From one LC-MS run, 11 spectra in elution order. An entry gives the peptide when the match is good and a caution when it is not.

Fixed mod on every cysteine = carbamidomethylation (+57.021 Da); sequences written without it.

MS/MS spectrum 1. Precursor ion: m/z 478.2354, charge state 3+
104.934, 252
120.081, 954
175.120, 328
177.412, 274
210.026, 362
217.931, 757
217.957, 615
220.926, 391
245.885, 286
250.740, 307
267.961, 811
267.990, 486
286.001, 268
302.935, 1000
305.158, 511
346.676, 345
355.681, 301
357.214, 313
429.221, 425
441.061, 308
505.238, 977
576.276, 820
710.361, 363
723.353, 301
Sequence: RIHSDTFASGGER (high, 90%)
Source protein: TGF-beta-activated kinase 1 and MAP3K7-binding protein 1 (TAB1, Q15750)
Position in protein: 336-348
Protein's organism: Homo sapiens
Labelled peaks:
| m/z | ion |
|---|---|
| 505.238 | y5 |
| 120.081 | imm(F) |
| 576.276 | y6 |
| 305.158 | b5++ |
| 429.221 | b7++ |
| 710.361 | b6 |
| 346.676 | b6-H2O++ |
| 175.120 | y1 |
| 355.681 | b6++ |
| 723.353 | y7 |

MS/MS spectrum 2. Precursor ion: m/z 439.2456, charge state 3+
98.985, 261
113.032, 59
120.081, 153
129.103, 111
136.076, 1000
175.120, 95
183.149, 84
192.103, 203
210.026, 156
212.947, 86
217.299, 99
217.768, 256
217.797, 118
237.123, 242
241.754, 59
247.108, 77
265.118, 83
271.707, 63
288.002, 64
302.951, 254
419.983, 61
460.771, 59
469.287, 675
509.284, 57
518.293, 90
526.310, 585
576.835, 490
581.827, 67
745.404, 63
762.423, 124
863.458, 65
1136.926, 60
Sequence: YTNPIGRPKNR (high, 90%)
Source protein: Histone acetyltransferase KAT6A (KAT6A, Q92794)
Position in protein: 331-341
Protein's organism: Homo sapiens
Labelled peaks:
| m/z | ion |
|---|---|
| 136.076 | imm(Y) |
| 469.287 | y8++ |
| 526.310 | y9++ |
| 576.835 | y10++ |
| 237.123 | a2 |
| 175.120 | y1 |
| 265.118 | b2 |
| 247.108 | b2-H2O |
| 460.771 | y8-NH3++ |

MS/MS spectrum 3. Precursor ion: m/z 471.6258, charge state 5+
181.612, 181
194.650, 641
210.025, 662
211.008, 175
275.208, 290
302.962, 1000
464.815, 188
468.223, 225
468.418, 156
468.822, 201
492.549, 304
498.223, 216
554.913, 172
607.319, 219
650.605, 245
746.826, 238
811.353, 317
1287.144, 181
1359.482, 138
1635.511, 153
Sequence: WEREHQEREPDETEDIKK (high, 90%)
Source protein: Ribonuclease 3 (DROSHA, Q9NRR4)
Position in protein: 1357-1374
Protein's organism: Homo sapiens
Labelled peaks:
| m/z | ion |
|---|---|
| 194.650 | y3++ |
| 811.353 | b12++ |
| 275.208 | y2 |
| 746.826 | b11++ |
| 468.223 | precursor-NH3^5 |
| 498.223 | b7++ |

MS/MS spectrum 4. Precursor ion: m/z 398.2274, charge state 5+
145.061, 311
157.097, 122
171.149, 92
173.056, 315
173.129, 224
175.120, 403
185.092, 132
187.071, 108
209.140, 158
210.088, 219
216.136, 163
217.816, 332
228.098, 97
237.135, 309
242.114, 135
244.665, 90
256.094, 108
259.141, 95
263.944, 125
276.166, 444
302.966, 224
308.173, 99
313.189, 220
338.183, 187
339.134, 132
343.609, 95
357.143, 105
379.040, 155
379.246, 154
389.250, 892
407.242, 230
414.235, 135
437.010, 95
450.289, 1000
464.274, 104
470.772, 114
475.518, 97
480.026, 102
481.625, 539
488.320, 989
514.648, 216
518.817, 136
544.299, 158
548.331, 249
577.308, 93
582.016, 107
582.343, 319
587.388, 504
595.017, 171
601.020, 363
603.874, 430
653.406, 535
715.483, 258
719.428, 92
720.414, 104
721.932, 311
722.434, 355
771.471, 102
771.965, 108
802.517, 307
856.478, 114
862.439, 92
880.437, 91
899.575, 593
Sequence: SQKQVKVEMSGPVTVLTR (high, 85%)
Source protein: Methylcytosine dioxygenase TET2 (TET2, Q6N021)
Position in protein: 1050-1067
Protein's organism: Homo sapiens
Labelled peaks:
| m/z | ion |
|---|---|
| 488.320 | y4 |
| 389.250 | y3 |
| 276.166 | y2 |
| 175.120 | y1 |
| 242.114 | internal-SGP |
| 856.478 | b16++ |
| 464.274 | b8++ |
| 259.141 | y2-NH3 |
| 244.665 | y4++ |

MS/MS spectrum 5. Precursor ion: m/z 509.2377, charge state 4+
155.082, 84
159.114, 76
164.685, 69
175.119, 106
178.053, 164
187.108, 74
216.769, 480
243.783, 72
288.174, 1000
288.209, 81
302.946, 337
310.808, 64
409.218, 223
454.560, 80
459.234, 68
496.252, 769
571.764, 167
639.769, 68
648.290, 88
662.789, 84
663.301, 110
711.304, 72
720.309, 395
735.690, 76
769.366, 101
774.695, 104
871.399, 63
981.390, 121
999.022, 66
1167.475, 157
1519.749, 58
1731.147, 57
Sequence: GSKWNTRESYDDVSSFR (high, 90%)
Source protein: Probable rRNA-processing protein EBP2 (EBNA1BP2, Q99848)
Position in protein: 256-272
Protein's organism: Homo sapiens
Labelled peaks:
| m/z | ion |
|---|---|
| 496.252 | y4 |
| 720.309 | b12++ |
| 409.218 | y3 |
| 175.119 | y1 |
| 662.789 | b11++ |
| 711.304 | b12-H2O++ |
| 459.234 | b4 |

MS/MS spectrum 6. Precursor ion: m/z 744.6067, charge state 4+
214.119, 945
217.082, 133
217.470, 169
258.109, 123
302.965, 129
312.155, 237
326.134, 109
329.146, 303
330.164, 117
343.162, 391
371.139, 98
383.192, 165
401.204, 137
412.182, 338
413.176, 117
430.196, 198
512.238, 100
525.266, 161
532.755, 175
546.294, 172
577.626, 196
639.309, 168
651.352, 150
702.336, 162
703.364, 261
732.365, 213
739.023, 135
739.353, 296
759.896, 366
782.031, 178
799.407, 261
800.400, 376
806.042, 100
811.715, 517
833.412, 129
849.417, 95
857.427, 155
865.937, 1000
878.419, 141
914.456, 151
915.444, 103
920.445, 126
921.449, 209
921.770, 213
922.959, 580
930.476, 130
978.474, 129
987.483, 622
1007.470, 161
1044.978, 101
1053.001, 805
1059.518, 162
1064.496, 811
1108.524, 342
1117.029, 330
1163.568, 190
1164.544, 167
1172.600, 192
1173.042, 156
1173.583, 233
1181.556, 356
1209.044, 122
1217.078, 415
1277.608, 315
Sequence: NVESIAEQMENPDLKNVGSSTGEKNER (very high, 99%)
Source protein: NAD-dependent protein deacetylase sirtuin-1 (SIRT1, Q96EB6)
Position in protein: 587-613
Protein's organism: Homo sapiens
Labelled peaks:
| m/z | ion |
|---|---|
| 865.937 | y16++ |
| 214.119 | b2 |
| 1064.496 | y10 |
| 1053.001 | y19++ |
| 987.483 | y18++ |
| 922.959 | y17++ |
| 811.715 | y22+++ |
| 1217.078 | y22++ |
| 343.162 | b3 |
| 759.896 | y14++ |
| 1181.556 | y21++ |
| 1108.524 | y20-NH3++ |
| 412.182 | b4-H2O |
| 1117.029 | y20++ |
| 1277.608 | y12 |
| 329.146 | internal-AEQ |
| 703.364 | y13++ |
| 312.155 | internal-ESI-H2O |
| 732.365 | y6 |
| 430.196 | b4 |
| 577.626 | y16+++ |
| 1163.568 | y11 |
| 532.755 | y10++ |
| 546.294 | y4 |
| 639.309 | y12++ |
| 702.336 | y19+++ |
| 525.266 | b5-H2O |
| 1007.470 | y9 |
| 1173.042 | y21-NH3++ |
| 857.427 | y16-NH3++ |
| 914.456 | y17-NH3++ |
| 878.419 | y24+++ |
| 401.204 | internal-ESIA |
| 217.082 | internal-ES |
| 833.412 | y7 |
| 978.474 | y18-H2O++ |
| 920.445 | y8 |
| 258.109 | internal-EQ |
| 330.164 | internal-ESI |
| 326.134 | b3-NH3 |
| 849.417 | y23+++ |

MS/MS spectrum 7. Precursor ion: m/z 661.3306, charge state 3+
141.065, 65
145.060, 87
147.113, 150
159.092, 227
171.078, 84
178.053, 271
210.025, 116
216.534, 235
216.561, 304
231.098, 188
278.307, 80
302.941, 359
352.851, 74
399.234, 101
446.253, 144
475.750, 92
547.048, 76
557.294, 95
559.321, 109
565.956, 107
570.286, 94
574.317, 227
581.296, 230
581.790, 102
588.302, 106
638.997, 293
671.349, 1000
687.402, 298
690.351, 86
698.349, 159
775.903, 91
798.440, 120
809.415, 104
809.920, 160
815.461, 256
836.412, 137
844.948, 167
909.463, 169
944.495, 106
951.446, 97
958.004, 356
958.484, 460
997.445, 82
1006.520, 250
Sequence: SGDSKITFDSEQLQEAVK (very high, 99%)
Source protein: DBF4-type zinc finger-containing protein 2 (ZDBF2, Q9HCK1)
Position in protein: 1075-1092
Protein's organism: Homo sapiens
Labelled peaks:
| m/z | ion |
|---|---|
| 671.349 | b7-H2O |
| 687.402 | y6 |
| 815.461 | y7 |
| 574.317 | y5 |
| 809.920 | y14-NH3++ |
| 147.113 | y1 |
| 446.253 | y4 |
| 836.412 | b8 |
| 798.440 | y7-NH3 |
| 588.302 | b6 |
| 944.495 | y8 |
| 809.415 | y14-H2O++ |
| 399.234 | y7-H2O++ |
| 951.446 | b9 |
| 557.294 | y5-NH3 |
| 570.286 | b6-H2O |
| 145.060 | b2 |

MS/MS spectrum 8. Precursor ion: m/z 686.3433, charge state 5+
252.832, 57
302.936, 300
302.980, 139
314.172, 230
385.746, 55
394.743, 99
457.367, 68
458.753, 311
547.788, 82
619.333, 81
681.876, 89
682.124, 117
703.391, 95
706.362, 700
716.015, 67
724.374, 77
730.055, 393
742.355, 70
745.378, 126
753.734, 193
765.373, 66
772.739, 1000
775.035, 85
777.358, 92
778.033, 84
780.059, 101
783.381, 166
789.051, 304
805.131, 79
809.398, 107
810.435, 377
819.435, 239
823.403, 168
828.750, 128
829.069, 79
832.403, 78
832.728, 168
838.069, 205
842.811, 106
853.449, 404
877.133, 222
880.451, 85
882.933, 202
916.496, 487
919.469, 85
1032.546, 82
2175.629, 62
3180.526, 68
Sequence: SSDNKLEETLTREQKEGAFSNFPISEETIK (low, 60%)
Labelled peaks:
| m/z | ion |
|---|---|
| 706.362 | y6 |
| 916.496 | y8 |
| 458.753 | y8++ |
| 789.051 | b21+++ |
| 819.435 | y7 |
| 838.069 | b22+++ |
| 880.451 | b15++ |
| 619.333 | y5 |

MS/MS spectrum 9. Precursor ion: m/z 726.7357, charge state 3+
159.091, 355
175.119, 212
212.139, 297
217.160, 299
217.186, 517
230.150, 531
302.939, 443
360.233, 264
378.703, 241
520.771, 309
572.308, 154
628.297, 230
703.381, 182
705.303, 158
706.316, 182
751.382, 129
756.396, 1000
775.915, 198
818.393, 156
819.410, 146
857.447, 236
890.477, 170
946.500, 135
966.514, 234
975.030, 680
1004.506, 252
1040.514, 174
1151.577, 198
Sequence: TKGLIDGLTKFFTPSPDGRK (high, 90%)
Source protein: Histone acetyltransferase KAT6A (KAT6A, Q92794)
Position in protein: 406-425
Protein's organism: Homo sapiens
Labelled peaks:
| m/z | ion |
|---|---|
| 756.396 | y7 |
| 975.030 | y18++ |
| 230.150 | b2 |
| 212.139 | b2-H2O |
| 360.233 | y3 |
| 1004.506 | y9 |
| 378.703 | y7++ |
| 857.447 | y8 |
| 966.514 | y18-NH3++ |
| 775.915 | y14++ |
| 1151.577 | y10 |
| 703.381 | b13-NH3++ |
| 572.308 | y5 |
| 946.500 | y17++ |

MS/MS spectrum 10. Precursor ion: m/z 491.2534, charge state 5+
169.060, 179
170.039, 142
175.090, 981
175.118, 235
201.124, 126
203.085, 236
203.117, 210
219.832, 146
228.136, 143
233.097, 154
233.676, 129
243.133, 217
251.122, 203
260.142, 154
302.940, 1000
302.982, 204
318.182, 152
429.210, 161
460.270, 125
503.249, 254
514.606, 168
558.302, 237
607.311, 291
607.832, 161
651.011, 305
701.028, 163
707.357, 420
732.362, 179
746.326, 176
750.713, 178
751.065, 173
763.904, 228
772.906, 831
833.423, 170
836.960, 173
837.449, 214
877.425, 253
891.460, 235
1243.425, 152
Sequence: AMEGIFMKPSELLKAEAHHAEL (high, 90%)
Source protein: Stromal cell-derived factor 2 (SDF2, Q99470)
Position in protein: 190-211
Protein's organism: Homo sapiens
Labelled peaks:
| m/z | ion |
|---|---|
| 175.090 | a2 |
| 772.906 | y14++ |
| 651.011 | y17+++ |
| 503.249 | b9++ |
| 877.425 | y8 |
| 558.302 | y15+++ |
| 203.085 | b2 |
| 763.904 | y14-H2O++ |
| 243.133 | y2-H2O |
| 750.713 | y20+++ |
| 836.960 | y15++ |
| 607.832 | y11-NH3++ |
| 260.142 | internal-MK |
| 318.182 | internal-GIF |

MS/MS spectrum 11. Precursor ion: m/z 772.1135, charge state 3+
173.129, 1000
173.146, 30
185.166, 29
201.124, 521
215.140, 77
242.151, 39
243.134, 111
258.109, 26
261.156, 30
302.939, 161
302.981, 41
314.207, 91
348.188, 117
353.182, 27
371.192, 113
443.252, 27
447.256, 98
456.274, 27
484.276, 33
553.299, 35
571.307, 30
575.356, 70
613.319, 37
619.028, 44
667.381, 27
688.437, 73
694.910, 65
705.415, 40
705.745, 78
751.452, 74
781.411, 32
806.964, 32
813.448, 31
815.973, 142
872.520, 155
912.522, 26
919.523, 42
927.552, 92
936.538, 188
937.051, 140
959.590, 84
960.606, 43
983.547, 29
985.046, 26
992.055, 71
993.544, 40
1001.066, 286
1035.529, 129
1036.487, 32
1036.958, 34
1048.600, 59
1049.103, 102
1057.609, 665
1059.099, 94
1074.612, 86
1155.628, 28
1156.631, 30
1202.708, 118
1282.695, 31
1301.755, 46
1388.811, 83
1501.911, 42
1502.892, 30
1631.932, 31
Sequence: TVLEQLELSVKDGTILKVSNK (very high, 99%)
Source protein: Histone acetyltransferase KAT6A (KAT6A, Q92794)
Position in protein: 46-66
Protein's organism: Homo sapiens
Labelled peaks:
| m/z | ion |
|---|---|
| 173.129 | a2 |
| 1057.609 | y19++ |
| 201.124 | b2 |
| 1001.066 | y18++ |
| 936.538 | y17++ |
| 872.520 | y16++ |
| 815.973 | y15++ |
| 1202.708 | y11 |
| 348.188 | y3 |
| 371.192 | internal-LEQ |
| 243.134 | internal-LE |
| 1049.103 | y19-NH3++ |
| 447.256 | y4 |
| 314.207 | b3 |
| 1074.612 | y10 |
| 959.590 | y9 |
| 1388.811 | y13 |
| 215.140 | internal-TI |
| 751.452 | y14++ |
| 688.437 | y6 |
| 992.055 | y18-H2O++ |
| 575.356 | y5 |
| 694.910 | y13++ |
| 1048.600 | y19-H2O++ |
| 1501.911 | y14 |
| 242.151 | internal-QL |
| 553.299 | b5-H2O |
| 484.276 | internal-LEQL |
| 806.964 | y15-H2O++ |
| 571.307 | b5 |
| 261.156 | y2 |
| 443.252 | b4 |
| 353.182 | internal-LEQ-H2O |
| 258.109 | internal-EQ |

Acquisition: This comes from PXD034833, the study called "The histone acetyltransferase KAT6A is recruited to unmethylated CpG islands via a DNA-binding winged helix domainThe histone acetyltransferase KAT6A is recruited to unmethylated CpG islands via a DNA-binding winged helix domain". Sample organism: Homo sapiens. Recorded for this sample: strain: HEK293; material: cells; extract: FLAG immunoprecipitation. Proteolysis was carried out with trypsin. The peptide ions were fragmented by HCD; the mass spectrometer was Q Exactive HF.